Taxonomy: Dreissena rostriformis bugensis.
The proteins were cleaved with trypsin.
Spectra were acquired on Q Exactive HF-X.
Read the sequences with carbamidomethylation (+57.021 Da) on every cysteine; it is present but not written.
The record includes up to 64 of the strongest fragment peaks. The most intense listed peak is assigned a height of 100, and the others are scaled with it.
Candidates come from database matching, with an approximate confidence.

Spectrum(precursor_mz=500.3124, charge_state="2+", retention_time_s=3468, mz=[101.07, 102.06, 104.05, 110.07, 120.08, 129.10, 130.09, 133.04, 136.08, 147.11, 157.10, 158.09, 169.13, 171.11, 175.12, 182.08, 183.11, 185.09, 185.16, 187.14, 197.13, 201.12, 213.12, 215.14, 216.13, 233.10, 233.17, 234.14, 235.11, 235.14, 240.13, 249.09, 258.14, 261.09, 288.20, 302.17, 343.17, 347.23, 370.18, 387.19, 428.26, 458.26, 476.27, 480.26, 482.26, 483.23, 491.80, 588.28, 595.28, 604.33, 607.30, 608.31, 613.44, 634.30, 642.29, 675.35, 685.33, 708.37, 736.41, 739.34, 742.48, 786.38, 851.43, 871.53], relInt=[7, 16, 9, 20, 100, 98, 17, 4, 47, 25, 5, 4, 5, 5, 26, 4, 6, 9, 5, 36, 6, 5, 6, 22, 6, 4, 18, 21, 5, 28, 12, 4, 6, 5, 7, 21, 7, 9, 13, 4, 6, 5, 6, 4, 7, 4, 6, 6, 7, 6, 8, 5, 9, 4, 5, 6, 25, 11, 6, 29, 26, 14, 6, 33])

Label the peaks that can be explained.
- 102.06: imm. E
- 158.09: y1-NH3
- 175.12: y1
- 240.13: b2-H2O
- 258.14: b2
- 288.20: y2
- 387.19: b3
- 482.26: b4-H2O
- 491.80: p-NH3 2+
- 613.44: y5
- 742.48: y6
- 871.53: y7

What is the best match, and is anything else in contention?
1) KEEILVIR [98%]